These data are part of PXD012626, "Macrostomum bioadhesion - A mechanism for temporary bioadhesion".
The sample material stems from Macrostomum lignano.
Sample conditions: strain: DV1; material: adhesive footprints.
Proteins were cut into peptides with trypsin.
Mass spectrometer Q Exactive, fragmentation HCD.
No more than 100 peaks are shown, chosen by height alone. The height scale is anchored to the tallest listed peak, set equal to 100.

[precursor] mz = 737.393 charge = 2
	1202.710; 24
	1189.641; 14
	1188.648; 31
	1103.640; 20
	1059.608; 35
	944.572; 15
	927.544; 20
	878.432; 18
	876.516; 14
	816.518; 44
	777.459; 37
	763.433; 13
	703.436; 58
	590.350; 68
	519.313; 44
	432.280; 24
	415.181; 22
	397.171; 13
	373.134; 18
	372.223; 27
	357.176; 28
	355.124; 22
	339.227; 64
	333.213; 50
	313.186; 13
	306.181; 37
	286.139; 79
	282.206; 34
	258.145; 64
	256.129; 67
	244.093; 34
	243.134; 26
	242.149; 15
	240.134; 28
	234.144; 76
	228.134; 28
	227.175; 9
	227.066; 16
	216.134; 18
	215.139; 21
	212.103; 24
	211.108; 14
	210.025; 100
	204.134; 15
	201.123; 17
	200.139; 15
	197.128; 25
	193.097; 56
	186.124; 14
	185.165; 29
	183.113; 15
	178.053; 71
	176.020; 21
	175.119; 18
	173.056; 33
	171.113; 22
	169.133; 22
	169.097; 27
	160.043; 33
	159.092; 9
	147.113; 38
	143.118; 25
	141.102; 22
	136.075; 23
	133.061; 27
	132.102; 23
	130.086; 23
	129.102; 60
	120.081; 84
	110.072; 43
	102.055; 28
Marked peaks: b3 (286.14), y2 (234.14), y6 (590.35), a3 (258.15), y1-H2O (129.10), y7 (703.44), y3 (333.21), y5 (519.31), y8 (816.52), y1 (147.11), y10 (1059.61), b2 (173.06), y11 (1188.65), immonium E (102.06), internal DQL (357.18), y4 (432.28), y1-NH3 (130.09), internal EDQ-H2O (355.12), b4 (415.18), y9-NH3 (927.54), y2-H2O (216.13), internal EDQ (373.13), y9 (944.57), y11 isotope (1189.64), b4-H2O (397.17)
Likeliest peptide: DGLEDQLLASVVSK (confidence 99%)
Molecular formula: C63H108N16O24 | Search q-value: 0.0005 | Observed mass: 1472.771 Da | Residues whose order the peaks leave open: D1-G2